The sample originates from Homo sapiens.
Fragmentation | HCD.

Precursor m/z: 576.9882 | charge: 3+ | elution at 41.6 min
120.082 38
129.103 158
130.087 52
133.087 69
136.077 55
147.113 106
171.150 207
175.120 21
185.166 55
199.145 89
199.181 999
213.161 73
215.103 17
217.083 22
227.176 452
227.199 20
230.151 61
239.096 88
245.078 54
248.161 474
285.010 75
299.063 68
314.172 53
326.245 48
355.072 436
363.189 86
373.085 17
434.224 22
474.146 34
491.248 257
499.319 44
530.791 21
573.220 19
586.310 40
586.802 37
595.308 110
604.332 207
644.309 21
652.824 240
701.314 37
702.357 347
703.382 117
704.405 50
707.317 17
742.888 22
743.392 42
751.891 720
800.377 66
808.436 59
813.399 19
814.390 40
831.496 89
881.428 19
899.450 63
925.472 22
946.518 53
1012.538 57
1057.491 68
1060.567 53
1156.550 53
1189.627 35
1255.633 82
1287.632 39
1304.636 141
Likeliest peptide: LIVVDENDKVIGADTK
Estimated probability: 0.99
Mods: none
Chemical formula: C75H129N19O27
Cleavages seen: 14 of 15
Protein match: Isopentenyl-diphosphate delta-isomerase 2 (IDI2, Q9BXS1)
Precursor neutral mass: 1727.943 Da
Order taken from the database: K9-V10
Annotation: 129.10 [y1-H2O]; 130.09 [y1-NH3]; 147.11 [y1]; 171.15 [int(VV-CO)]; 185.17 [int(IV-CO)]; 199.15 [int(VV)]; 199.18 [a2]; 213.16 [int(IV)]; 215.10 [int(VD)]; 217.08 [int(DT)]; 227.18 [b2]; 230.15 [y2-H2O]; 245.08 [int(DE)]; 248.16 [y2]; 314.17 [int(VVD)]; 326.25 [b3]; 363.19 [y3]; 434.22 [y4]; 474.15 [int(DEND)]; 491.25 [y5]; 530.79 [y10++]; 586.80 [y11-NH3++]; 595.31 [y11++]; 604.33 [y6]; 644.31 [y12-NH3++]; 652.82 [y12++]; 702.36 [y13++]; 742.89 [y14-H2O++]; 751.89 [y14++]; 808.44 [y15++]; 831.50 [y8]; 881.43 [b8-NH3]; 946.52 [y9]; 1060.57 [y10]; 1304.64 [y12]